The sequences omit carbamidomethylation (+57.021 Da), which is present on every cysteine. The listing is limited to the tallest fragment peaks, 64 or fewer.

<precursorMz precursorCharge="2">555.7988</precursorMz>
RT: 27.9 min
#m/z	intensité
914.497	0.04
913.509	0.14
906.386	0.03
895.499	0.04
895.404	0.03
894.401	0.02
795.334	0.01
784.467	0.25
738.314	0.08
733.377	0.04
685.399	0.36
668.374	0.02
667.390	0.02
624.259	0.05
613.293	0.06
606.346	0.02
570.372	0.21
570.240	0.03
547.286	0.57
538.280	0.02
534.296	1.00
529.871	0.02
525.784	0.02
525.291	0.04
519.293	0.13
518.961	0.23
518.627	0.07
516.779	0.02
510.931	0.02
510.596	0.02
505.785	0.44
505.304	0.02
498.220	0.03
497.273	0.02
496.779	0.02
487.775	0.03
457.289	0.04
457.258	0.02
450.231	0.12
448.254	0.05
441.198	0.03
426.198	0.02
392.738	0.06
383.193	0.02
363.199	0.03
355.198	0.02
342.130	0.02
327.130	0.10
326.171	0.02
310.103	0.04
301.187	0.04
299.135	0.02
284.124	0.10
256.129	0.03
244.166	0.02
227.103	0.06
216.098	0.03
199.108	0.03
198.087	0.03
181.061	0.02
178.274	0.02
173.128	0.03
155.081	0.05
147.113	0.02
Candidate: (carb)-GPEVDLKGPR
Certainty: 0.70
Runners-up: anything else 0.30
Fragment assignments:
m/z 547.29: prec-17^2
m/z 505.79: y9^2
m/z 685.40: y6
m/z 784.47: y7
m/z 570.37: y5
m/z 913.51: y8
m/z 327.13: b3
m/z 392.74: y7^2
m/z 227.10: PE internal
m/z 448.25: y8-18^2
m/z 155.08: GP internal
m/z 457.29: y4
m/z 895.50: y8-18
m/z 198.09: b2
m/z 199.11: PE-28 internal
m/z 441.20: PEVD internal
m/z 496.78: y9-18^2
m/z 457.26: y8^2
m/z 299.14: a3
m/z 668.37: y6-17
m/z 383.19: b7-17^2
m/z 497.27: y9-17^2
m/z 426.20: b4
m/z 667.39: y6-18
m/z 326.17: PEV internal

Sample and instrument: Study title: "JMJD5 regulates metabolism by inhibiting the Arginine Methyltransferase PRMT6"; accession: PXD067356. Species listed for the study: Homo sapiens and Mus musculus. The study asks how the dioxygenase JMJD5 acts on its targets and identifies arginine hydroxylation of ISY1, which then inhibits PRMT6. These runs analyse ISY1 in the presence of wild-type or catalytically dead JMJD5, in triplicate, presumably to detect the JMJD5-dependent hydroxylation. Experimental condition: genotype: JMJD5 catalytically dead mutant. Digest: trypsin. Acquired on Orbitrap Fusion Lumos with HCD.